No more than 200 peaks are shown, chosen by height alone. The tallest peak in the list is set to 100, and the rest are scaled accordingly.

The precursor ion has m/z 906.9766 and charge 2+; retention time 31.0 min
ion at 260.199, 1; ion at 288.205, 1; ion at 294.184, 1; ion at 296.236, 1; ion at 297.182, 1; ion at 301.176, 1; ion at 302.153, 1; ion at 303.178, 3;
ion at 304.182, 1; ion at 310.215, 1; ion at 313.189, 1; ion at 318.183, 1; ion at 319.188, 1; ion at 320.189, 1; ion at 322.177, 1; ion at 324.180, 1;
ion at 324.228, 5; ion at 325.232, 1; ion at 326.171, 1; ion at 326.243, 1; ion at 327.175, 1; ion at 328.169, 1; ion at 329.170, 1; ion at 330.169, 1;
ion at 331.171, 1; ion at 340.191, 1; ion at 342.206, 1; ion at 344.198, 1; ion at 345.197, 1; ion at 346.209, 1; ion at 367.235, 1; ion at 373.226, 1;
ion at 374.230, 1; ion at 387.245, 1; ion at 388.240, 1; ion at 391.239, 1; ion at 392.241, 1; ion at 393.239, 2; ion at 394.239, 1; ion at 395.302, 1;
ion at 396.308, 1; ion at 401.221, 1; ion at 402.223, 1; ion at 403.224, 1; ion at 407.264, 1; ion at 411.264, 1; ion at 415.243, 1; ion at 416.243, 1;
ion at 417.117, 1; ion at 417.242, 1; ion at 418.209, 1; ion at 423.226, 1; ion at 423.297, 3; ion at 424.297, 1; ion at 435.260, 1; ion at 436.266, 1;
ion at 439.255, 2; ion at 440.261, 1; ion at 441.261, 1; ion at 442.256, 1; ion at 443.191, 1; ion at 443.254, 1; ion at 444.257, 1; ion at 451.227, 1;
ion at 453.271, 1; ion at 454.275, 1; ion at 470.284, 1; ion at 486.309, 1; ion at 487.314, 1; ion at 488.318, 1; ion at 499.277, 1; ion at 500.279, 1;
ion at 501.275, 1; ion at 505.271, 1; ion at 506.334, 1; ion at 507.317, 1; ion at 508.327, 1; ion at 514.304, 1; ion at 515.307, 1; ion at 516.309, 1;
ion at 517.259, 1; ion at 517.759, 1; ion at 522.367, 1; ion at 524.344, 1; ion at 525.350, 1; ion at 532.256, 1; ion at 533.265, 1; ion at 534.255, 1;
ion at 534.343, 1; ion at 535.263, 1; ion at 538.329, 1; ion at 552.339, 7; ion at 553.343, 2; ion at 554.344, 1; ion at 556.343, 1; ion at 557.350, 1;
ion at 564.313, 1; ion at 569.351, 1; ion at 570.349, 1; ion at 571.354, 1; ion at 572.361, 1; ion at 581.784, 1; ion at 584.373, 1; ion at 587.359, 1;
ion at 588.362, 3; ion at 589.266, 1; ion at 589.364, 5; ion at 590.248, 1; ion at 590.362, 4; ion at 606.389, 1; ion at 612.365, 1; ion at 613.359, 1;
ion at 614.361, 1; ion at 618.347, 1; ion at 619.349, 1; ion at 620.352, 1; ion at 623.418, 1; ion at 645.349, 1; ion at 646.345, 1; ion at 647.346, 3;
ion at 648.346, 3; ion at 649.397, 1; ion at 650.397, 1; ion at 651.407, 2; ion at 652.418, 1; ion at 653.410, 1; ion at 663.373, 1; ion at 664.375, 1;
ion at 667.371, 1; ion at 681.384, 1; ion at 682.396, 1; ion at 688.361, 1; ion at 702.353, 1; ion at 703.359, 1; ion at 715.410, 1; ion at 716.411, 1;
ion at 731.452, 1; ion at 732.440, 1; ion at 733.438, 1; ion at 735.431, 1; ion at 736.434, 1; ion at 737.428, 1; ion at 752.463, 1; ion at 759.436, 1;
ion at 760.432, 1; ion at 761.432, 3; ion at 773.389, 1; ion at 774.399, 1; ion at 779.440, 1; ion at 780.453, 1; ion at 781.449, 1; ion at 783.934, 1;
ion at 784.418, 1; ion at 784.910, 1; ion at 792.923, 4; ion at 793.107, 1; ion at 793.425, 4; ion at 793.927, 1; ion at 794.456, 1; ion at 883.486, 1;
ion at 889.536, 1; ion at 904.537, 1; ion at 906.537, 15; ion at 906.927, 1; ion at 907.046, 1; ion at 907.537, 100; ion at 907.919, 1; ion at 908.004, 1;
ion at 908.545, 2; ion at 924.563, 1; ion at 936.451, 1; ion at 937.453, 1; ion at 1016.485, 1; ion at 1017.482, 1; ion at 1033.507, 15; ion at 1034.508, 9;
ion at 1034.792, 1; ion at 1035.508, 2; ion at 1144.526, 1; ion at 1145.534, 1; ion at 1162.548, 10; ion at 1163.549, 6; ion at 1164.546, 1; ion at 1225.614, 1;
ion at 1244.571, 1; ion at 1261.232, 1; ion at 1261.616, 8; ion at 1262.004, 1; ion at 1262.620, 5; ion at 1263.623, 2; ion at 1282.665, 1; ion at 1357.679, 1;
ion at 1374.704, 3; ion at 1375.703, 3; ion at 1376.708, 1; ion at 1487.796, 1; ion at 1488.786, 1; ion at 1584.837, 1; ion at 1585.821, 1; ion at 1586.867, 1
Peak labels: [(303.178, "y2 +QR"), (418.209, "y3 +D"), (589.266, "y5 +GN"), (702.353, "y6 +L"), (773.389, "y7 +A"), (936.451, "y8 +Y"), (1033.507, "y9 +P"), (517.259, "y9^2"), (1162.548, "y10 +E"), (581.784, "y10^2"), (1261.616, "y11 +V"), (1374.704, "y12 +L"), (1487.796, "y13 +L"), (1584.837, "y14 +P"), (792.923, "y14^2"), (326.171, "b3 +VEP"), (439.255, "b4 +L"), (552.339, "b5 +L"), (651.407, "b6 +V"), (780.453, "b7 +E"), (1016.485, "y9-NH3"), (1144.526, "y10-H2O"), (1357.679, "y12-NH3"), (784.418, "y14-NH3^2"), (411.264, "a4"), (524.344, "a5"), (623.418, "a6"), (324.228, "internal PLL"), (326.243, "internal LLV"), (423.297, "internal PLLV"), (453.271, "internal EPLL"), (649.397, "internal PLLVEP"), (304.182, "y2+i"), (325.232, "internal PLL+i"), (327.175, "b3+i"), (424.297, "internal PLLV+i"), (440.261, "b4+i"), (454.275, "internal EPLL+i"), (517.759, "y9^2+i"), (525.350, "a5+i"), (553.343, "b5+i"), (554.344, "b5+2i"), (703.359, "y6+i"), (774.399, "y7+i"), (793.425, "y14^2+i"), (793.927, "y14^2+2i"), (937.453, "y8+i"), (1017.482, "y9-NH3+i"), (1034.508, "y9+i"), (1035.508, "y9+2i"), (1145.534, "y10-H2O+i"), (1163.549, "y10+i"), (1164.546, "y10+2i"), (1262.620, "y11+i"), (1263.623, "y11+2i"), (1375.703, "y12+i"), (1376.708, "y12+2i")]
Rank 1: VEPLLVEPYALGNDQR
Certainty: secure
Other candidates: -
Molecular formula: C81H129N21O26
Monoisotopic mass: 1811.9418 Da
Precursor error: -1.7 ppm
Cleavages seen: 12 of 15
Source protein: Conserved domain protein (MXAN_3291, Q1D783)
Residues: 223-238
Order not fixed by the main ion series: V1-E2, G12-N13, Q15-R16

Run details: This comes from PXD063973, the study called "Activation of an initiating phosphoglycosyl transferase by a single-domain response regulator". Sample species: Myxococcus xanthus DK 1622. Sample details: strain: DK1622 background; material: cells. Proteins were digested with trypsin. Precursors were fragmented using HCD; instrument: Orbitrap Exploris 480.